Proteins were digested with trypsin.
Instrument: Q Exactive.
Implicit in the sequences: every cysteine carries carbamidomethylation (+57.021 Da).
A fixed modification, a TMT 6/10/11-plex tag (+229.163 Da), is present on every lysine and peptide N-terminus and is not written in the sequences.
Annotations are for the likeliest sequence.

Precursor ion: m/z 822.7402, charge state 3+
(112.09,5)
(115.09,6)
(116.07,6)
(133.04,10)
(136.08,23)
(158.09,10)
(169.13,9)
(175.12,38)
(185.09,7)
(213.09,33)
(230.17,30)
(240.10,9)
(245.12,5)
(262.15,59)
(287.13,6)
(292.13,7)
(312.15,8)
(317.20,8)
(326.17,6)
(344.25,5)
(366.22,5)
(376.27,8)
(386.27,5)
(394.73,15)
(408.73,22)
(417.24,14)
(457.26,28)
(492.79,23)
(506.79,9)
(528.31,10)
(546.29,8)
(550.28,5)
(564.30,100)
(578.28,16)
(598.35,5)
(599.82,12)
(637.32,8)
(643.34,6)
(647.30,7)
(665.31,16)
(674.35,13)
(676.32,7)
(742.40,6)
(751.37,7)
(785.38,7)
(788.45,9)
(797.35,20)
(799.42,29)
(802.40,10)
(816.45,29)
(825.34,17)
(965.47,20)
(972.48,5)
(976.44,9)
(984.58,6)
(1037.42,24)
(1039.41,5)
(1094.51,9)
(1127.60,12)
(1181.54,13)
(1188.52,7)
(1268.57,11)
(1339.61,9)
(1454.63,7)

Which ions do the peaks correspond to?
175.12 y(1)+ +R | 417.24 y(3)+ +LE | 546.29 y(4)+ +E | 674.35 y(5)+ +Q | 802.40 y(6)+ +Q | 965.47 y(7)+ +Y | 1094.51 y(8)+ +E | 1181.54 y(9)+ +S | 1268.57 y(10)+ +S | 1339.61 y(11)+ +A | 1454.63 y(12)+ +D | 386.27 b(1)+ +R | 816.45 b(6)+ | 408.73 b(6)++ | 457.26 b(7)++ +P | 506.79 b(8)++ +V | 1127.60 b(9)+ +D | 564.30 b(9)++ | 599.82 b(10)++ +A | 643.34 b(11)++ +S | 751.37 b(13)++ +SE | 158.09 y(1)-NH3+ | 287.13 y(2)-NH3+ | 785.38 y(6)-NH3+ | 598.35 b(3)-NH3+ | 742.40 b(5)-NH3+ | 799.42 b(6)-NH3+ | 788.45 a(6)+ | 292.13 int. YQ | 312.15 int. PVD | 112.09 imm R-NH3 | 136.08 imm Y | 230.17 whole tag

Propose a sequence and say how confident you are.
* RQTSGGPVDASSEYQQELER, 99%

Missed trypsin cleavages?
1, after R1.